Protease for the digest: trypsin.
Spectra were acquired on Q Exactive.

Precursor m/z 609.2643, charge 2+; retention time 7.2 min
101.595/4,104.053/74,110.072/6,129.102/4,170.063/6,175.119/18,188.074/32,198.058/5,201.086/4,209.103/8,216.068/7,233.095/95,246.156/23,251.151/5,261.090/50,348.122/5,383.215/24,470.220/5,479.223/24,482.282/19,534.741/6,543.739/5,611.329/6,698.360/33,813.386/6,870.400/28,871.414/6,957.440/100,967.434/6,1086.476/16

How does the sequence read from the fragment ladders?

Given a precursor m/z of 609.2643 and a charge of 2+, the neutral mass equals 1216.514 Da.

y ladder from the C-terminus, baseline water + proton = 19.018:
y1 175.119: +156.101 = R
y2 246.156: +71.037 = A
y3 383.215: +137.059 = H
y4 482.282: +99.067 = V
y5 611.329: +129.047 = E
y6 698.360: +87.031 = S
y7 813.386: +115.026 = D
y8 870.400: +57.014 = G
y9 957.440: +87.040 = S
y10 1086.476: +129.036 = E
Last y -> MH+ (whole peptide): 131.05 = M

b-ion ladder, read starting at the N-terminus, from a single proton (1.007):
b2 261.090: +260.083 = a gap (could be E + M, in either order)
b3 348.122: +87.032 = S

The peptide MESGDSEVHAR is the match, with a theoretical mass of 1216.514 Da.

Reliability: very high, 99%
Interpreted peaks: y1 at 175.119; y2 at 246.156; y3 at 383.215; y4 at 482.282; y5 at 611.329; y6 at 698.360; y7 at 813.386; y8 at 870.400; y9 at 957.440; y9 2+ at 479.223; y10 at 1086.476; y10 2+ at 543.739; b2 at 261.090; b3 at 348.122; y9-H2O 2+ at 470.220; y10-H2O 2+ at 534.741; a2 at 233.095; int. HA at 209.103; imm(M) at 104.053; imm(H) at 110.072